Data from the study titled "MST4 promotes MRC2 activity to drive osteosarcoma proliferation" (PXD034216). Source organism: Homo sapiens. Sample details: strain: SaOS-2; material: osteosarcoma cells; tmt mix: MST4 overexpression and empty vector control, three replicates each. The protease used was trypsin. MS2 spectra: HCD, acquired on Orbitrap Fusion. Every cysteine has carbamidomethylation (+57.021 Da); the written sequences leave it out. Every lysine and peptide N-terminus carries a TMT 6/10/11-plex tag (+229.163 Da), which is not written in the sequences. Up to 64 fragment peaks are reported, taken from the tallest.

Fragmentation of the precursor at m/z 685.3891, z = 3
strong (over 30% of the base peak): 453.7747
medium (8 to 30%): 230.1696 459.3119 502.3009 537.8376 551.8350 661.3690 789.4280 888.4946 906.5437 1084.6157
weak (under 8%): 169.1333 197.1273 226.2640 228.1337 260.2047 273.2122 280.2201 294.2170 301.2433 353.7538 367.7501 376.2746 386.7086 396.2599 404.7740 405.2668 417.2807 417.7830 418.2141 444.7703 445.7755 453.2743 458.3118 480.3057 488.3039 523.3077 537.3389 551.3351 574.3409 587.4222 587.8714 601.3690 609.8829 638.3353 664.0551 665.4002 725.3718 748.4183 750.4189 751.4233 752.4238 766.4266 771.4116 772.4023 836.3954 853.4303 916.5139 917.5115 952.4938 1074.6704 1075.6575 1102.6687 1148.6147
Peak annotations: internal PV-CO = 169.1333 | internal PV = 197.1273 | internal VQ = 228.1337 | tag ion = 230.1696 | b1^2+ = 294.2170 | b2^2+ = 367.7501 | y1 = 376.2746 | b3^2+ = 396.2599 | y5-H2O^2+ = 418.2141 | b4-H2O^2+ = 444.7703 | b4^2+ = 453.7747 | y2-CH4SO = 459.3119 | b5^2+ = 502.3009 | y2 = 523.3077 | b6^2+ = 551.8350 | y3-CH4SO = 574.3409 | b1 = 587.4222 | b7^2+ = 601.3690 | y3 = 638.3353 | y4-CH4SO = 661.3690 | precursor-CH4SO^3+ = 664.0551 | b8^2+ = 665.4002 | y4 = 725.3718 | b10^2+ = 766.4266 | y5-CH4SO = 789.4280 | y5-NH3 = 836.3954 | y5 = 853.4303 | y6-CH4SO = 888.4946 | b4 = 906.5437 | y6 = 952.4938 | a6 = 1074.6704 | y8-CH4SO = 1084.6157 | b6 = 1102.6687 | y8 = 1148.6147
Peptide matches:
1. KFGDPVVQSDM[Oxidation]K (99%)
Mods: oxidation on M11; Calculated monoisotopic mass: 2053.1486 Da; Intensity explained: 74%; Backbone bonds with an ion: 11 of 11; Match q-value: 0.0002; Neutral mass: 2053.145 Da; Residues whose order the peaks leave open: none